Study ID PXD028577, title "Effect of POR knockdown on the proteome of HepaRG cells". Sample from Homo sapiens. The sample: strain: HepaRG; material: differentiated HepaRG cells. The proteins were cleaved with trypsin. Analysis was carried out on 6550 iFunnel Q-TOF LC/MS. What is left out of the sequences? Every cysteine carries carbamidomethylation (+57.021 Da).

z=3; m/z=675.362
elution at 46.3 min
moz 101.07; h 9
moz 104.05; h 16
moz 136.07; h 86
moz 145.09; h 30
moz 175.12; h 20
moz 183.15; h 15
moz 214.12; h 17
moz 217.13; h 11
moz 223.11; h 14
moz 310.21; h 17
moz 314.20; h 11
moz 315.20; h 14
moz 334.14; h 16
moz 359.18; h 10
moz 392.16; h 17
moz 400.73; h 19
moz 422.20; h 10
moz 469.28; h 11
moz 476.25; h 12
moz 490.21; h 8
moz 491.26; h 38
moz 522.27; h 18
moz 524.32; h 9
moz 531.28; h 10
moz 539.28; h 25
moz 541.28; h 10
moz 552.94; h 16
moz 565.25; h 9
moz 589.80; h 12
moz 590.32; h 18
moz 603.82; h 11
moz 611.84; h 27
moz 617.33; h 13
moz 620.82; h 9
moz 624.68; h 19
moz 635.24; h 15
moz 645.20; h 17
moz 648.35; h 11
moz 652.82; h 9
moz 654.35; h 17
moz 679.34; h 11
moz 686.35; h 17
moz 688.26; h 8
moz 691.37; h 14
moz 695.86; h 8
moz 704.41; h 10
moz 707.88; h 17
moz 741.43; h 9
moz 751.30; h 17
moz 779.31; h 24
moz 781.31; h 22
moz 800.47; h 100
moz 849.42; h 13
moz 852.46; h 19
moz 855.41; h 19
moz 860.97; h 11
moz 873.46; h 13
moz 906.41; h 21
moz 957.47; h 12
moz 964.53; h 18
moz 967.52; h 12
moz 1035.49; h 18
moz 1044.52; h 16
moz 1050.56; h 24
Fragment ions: 491.26 (y4) | 590.32 (y5 +V) | 800.47 (y7 +PL) | 400.73 (y7(2+)) | 1050.56 (y9 +SY) | 860.97 (y14(2+)) | 617.33 (b6) | 531.28 (b9(2+) +WK(carb)S) | 314.20 (y3-NH3) | 695.86 (y11-NH3(2+)) | 852.46 (y14-NH3(2+)) | 957.47 (b8-NH3) | 1044.52 (b9-NH3) | 522.27 (b9-H2O(2+)) | 652.82 (b11-NH3(2+)) | 145.09 (a2) | 422.20 (internal K(carb)SY) | 104.05 (Imm-M) | 136.07 (Imm-Y)
Interpretation: TAMSLLWK(carb)SYPLVCIAK
Confidence in the match: 0.35
Not ruled out: other (confidence 0.65)
Neutral mass: 2023.064 Da